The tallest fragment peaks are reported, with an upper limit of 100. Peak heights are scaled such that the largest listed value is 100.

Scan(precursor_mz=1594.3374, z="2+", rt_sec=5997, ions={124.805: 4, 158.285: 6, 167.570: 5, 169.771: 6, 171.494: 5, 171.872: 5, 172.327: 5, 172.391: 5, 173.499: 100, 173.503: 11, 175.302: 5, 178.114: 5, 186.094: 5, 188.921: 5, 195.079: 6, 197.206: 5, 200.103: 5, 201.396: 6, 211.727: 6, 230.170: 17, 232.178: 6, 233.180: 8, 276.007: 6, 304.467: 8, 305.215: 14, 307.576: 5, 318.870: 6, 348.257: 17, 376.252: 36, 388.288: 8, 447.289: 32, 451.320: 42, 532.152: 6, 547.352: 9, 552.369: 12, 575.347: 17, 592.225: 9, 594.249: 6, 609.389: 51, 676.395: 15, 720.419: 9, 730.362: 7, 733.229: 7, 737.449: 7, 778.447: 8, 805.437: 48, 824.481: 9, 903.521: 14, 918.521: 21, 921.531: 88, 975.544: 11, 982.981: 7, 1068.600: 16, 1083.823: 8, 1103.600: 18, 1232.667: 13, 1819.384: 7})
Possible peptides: {"[+304.2071]-AAQTELGQQILADFEEAFPSQGTK[+304.2071]": "high, 99%"}
Mods: a TMTpro tag on the N-terminus and a TMTpro tag on K24
Molecular formula: C129[13C]14H225N31[15N]4O46
Explained intensity: 59%
Measured neutral mass: 3186.660 Da
Stretches of unproven order: Q9-A17
Assignments: 200.10 int AQ; 305.22 cleaved tag; 348.26 a1+; 376.25 b1+; 447.29 b2+; 451.32 y1+; 547.35 a3+; 552.37 y2+; 575.35 b3+; 609.39 y3+; 676.40 b4+; 720.42 y4-NH3+; 737.45 y4+; 805.44 b5+; 824.48 y5+; 903.52 y6-H2O+; 918.52 b6+; 921.53 y6+; 975.54 b7+; 1068.60 y7+; 1103.60 b8+

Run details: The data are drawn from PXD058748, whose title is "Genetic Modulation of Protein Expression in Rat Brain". The biological source of the sample is Rattus norvegicus. Whole brain lysed in urea, Lys-C and trypsin digestion, 11-plex or 16-plex TMT labelling, offline basic reversed-phase fractionation, acidic LC-MS/MS on Orbitrap Fusion. Experimental condition: material: whole brain. Cleavage enzyme: trypsin. MS/MS on Orbitrap Fusion, fragmentation by HCD.